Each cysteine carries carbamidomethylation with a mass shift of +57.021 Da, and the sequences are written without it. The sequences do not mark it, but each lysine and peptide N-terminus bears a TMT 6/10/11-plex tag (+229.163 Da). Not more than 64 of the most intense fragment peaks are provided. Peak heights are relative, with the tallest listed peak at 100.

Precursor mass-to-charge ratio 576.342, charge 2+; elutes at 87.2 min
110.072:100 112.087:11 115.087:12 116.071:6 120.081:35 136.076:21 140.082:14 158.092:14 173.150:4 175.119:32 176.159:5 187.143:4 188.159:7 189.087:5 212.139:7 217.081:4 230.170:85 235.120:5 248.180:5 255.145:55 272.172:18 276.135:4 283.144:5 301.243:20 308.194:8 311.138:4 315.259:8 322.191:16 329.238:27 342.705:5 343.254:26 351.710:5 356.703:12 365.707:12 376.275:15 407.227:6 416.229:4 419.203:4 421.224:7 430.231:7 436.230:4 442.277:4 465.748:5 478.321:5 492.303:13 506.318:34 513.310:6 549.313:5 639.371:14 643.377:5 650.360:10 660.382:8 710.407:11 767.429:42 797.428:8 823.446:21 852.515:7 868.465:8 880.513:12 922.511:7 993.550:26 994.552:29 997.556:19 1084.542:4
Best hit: VYFAGLPR (very high)
Explained intensity: 49%
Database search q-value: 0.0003
Residues whose order the peaks leave open: none
Explained peaks:
| m/z | ion |
|---|---|
| 112.09 | imm(R-17) |
| 120.08 | imm(F) |
| 136.08 | imm(Y) |
| 158.09 | y1-17 |
| 175.12 | y1 |
| 230.17 | intact tag |
| 255.15 | y2-17 |
| 272.17 | y2 |
| 276.14 | internal FAG |
| 301.24 | a1 |
| 329.24 | b1 |
| 442.28 | y4 |
| 492.30 | b2 |
| 513.31 | y5 |
| 639.37 | b3 |
| 660.38 | y6 |
| 710.41 | b4 |
| 767.43 | b5 |
| 823.45 | y7 |
| 852.52 | a6 |
| 880.51 | b6 |

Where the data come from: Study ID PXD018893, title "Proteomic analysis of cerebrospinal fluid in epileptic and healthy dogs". Sample organism: Canis lupus familiaris. The sample: material: cerebrospinal fluid. Digested with trypsin. Mass spectrometer: Q Exactive Plus.